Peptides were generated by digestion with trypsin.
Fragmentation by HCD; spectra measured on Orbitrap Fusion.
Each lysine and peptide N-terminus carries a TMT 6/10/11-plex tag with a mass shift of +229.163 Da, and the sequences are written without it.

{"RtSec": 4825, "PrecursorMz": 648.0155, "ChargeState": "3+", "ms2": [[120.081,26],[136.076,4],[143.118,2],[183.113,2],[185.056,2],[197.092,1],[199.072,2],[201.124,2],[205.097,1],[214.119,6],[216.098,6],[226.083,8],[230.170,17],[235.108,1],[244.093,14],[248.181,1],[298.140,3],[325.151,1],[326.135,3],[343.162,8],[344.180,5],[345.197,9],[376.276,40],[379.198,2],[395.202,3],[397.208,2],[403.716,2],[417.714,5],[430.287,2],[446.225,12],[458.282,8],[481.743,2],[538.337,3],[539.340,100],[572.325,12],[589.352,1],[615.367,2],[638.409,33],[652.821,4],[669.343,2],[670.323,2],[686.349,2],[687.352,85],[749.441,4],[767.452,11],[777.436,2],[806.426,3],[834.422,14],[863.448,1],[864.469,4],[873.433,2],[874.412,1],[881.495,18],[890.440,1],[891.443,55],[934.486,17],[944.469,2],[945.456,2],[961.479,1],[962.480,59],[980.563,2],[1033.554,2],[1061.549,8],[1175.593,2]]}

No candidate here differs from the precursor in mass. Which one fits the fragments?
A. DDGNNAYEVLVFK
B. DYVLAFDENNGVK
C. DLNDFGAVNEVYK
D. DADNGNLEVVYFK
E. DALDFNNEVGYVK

C

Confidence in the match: near certain, 99%
Identified fragments: 539.340: y2+, 687.352: b4+, 962.480: b7+, 891.443: b6+, 376.276: y1+, 638.409: y3+, 120.081: imm. F, 881.495: y5+, 230.170: intact tag, 934.486: a7+, 834.422: b5+, 244.093: NE internal, 572.325: b3+, 767.452: y4+, 345.197: b1+, 226.083: NE-H2O internal, 343.162: LND internal, 458.282: b2+, 1061.549: b8+, 214.119: VN internal, 216.098: NE-CO internal, 864.469: y5-NH3+, 136.076: imm. Y, 749.441: y4-H2O+, 806.426: a5+, 1033.554: a8+, 430.287: a2+, 1175.593: b9+, 873.433: b6-H2O+, 944.469: b7-H2O+, 980.563: y6+, 669.343: b4-H2O+, 670.323: b4-NH3+, 945.456: b7-NH3+, 863.448: a6+, 205.097: FG internal, 874.412: b6-NH3+